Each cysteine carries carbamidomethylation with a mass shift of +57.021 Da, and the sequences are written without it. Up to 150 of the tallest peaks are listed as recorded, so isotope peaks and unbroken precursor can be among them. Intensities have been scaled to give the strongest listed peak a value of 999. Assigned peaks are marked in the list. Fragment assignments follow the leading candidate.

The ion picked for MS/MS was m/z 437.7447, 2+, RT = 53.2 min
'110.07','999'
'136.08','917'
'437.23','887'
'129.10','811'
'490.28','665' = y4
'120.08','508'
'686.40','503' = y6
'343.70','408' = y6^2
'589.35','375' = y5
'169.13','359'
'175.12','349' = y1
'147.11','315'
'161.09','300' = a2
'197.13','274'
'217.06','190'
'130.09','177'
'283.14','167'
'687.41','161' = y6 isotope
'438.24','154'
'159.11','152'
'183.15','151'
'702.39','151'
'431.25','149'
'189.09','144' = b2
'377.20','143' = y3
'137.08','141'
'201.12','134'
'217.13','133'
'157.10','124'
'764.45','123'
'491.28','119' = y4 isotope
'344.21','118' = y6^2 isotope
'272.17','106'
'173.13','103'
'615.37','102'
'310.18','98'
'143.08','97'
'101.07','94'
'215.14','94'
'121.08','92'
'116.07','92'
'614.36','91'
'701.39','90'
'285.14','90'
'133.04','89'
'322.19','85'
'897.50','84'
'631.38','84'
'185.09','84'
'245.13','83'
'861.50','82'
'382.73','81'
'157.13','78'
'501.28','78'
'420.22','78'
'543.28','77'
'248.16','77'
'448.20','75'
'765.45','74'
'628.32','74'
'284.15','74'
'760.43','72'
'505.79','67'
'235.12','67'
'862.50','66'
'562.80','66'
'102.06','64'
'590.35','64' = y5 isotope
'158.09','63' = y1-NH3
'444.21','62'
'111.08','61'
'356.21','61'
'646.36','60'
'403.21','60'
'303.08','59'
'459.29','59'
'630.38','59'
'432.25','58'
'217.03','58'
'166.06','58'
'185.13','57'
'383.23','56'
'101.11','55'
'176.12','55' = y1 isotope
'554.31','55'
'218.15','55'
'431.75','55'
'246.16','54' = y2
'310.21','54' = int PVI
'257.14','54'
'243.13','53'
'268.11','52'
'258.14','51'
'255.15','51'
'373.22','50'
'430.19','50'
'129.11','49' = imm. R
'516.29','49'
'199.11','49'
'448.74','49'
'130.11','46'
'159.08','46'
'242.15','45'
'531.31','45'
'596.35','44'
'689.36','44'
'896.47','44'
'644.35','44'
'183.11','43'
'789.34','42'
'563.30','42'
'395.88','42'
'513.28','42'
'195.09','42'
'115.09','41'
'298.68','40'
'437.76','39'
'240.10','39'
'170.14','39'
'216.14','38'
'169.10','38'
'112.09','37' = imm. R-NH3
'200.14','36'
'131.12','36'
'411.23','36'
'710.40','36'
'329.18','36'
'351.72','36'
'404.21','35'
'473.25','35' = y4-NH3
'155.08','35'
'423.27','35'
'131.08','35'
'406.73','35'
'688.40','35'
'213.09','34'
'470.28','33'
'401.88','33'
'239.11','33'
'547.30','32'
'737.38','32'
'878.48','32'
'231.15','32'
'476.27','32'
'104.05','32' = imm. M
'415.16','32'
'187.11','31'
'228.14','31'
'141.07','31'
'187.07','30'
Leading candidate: TSPVIMAR
Estimated confidence: 99%
PTMs: none
Elemental formula: C37H67N11O11S
Precursor error: +0.7 ppm
Share of listed intensity explained: 22%
Species: Homo sapiens

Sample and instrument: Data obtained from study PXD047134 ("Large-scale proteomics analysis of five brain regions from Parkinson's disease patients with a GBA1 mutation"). The sample material stems from Homo sapiens. Experimental condition: material: brain tissue; clinical group: idiopathic Parkinson's disease. Proteins were digested with trypsin. Fragment spectra were generated by HCD and measured on Q Exactive HF.